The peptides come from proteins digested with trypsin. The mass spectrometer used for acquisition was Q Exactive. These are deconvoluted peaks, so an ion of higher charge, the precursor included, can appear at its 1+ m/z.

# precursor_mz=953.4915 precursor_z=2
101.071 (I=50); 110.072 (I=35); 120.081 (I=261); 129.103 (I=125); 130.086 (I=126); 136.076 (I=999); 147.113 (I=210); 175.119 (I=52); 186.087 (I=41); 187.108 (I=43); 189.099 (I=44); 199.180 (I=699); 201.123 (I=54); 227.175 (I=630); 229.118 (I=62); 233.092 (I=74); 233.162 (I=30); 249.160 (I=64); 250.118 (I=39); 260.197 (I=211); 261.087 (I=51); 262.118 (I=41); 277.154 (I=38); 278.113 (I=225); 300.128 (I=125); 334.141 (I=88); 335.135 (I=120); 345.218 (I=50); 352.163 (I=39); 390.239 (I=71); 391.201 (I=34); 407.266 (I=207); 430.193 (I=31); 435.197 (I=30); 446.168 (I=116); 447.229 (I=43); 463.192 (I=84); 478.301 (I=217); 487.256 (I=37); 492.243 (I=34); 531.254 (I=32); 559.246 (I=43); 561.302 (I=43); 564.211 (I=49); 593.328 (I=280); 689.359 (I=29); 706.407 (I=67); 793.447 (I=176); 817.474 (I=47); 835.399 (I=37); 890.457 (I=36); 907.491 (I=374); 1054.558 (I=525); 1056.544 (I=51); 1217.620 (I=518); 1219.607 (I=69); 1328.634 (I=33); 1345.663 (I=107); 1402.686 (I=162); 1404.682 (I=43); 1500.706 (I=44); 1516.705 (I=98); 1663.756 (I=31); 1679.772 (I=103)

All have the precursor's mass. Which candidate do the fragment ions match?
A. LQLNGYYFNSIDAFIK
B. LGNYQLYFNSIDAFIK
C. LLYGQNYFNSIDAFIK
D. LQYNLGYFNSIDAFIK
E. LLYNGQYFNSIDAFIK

E, LLYNGQYFNSIDAFIK.

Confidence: almost certain
Peak assignments: immonium Q (101.071) | immonium F (120.081) | y1-18 (129.103) | y1-17 (130.086) | immonium Y (136.076) | y1 (147.113) | int. GQ (186.087) | a2 (199.180) | int. SI (201.123) | b2 (227.175) | int. ID (229.118) | int. LY-28 (249.160) | int. YN-28 (250.118) | y2 (260.197) | int. FN (262.118) | int. LY (277.154) | int. YN (278.113) | int. NGQ (300.128) | int. DAF (334.141) | int. YNG (335.135) | b3 (390.239) | y3 (407.266) | int. NSID (430.193) | int. YNGQ (463.192) | y4 (478.301) | b4-17 (487.256) | b5 (561.302) | y5 (593.328) | b6 (689.359) | y6 (706.407) | y7 (793.447) | b7-17 (835.399) | y8-17 (890.457) | y8 (907.491) | y9 (1054.558) | y10 (1217.620) | y11 (1345.663) | y12 (1402.686)